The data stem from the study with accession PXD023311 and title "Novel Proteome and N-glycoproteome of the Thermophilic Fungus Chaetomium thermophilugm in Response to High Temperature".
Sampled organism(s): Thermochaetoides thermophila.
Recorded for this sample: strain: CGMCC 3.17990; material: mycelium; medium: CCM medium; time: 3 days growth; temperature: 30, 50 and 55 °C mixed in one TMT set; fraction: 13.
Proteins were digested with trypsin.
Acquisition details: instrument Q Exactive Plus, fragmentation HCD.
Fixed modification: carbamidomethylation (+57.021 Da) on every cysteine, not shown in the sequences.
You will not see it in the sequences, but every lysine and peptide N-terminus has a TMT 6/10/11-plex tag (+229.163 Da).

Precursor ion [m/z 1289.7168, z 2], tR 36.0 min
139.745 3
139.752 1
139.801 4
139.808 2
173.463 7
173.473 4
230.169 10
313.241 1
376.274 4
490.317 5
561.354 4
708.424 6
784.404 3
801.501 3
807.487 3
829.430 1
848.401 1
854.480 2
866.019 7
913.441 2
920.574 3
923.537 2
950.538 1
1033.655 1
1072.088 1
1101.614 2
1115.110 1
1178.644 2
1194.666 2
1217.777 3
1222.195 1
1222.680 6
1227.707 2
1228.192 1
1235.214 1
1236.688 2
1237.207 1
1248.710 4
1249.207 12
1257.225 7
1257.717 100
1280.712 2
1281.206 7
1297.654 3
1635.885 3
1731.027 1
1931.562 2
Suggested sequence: M[Oxidation]LNEDELRDALLLVFANK (firm)
Molecular formula: C109[13C]8H194N26[15N]2O34S | Calculated mass: 2577.4242 Da | Precursor error: -2.0 ppm | Backbone bonds with an ion: 12 of 17 | Source protein: ADP-ribosylation factor (CTHT_0058060, G0SCQ5) | Residues: 113-130 | Protein's organism: Chaetomium thermophilum | Residues whose order the peaks leave open: L2-E4, L7-D9, A10-L11
Peak labels: 376.274 y1 +K, 490.317 y2 +N, 561.354 y3 +A, 708.424 y4 +F, 807.487 y5 +V, 920.574 y6 +L, 1033.655 y7 +L, 1217.777 y9 +AL, 801.501 y12^2 +LRD, 1731.027 y13 +E, 866.019 y13^2, 923.537 y14^2 +D, 1101.614 y17^2 +LNE, 848.401 b5, 784.404 b5-CH4SO, 913.441 b6-CH4SO, 1297.654 b9-CH4SO, 1257.717 precursor-CH4SO^2, 1280.712 precursor-H2O^2, 1281.206 precursor-NH3^2, 230.169 intact tag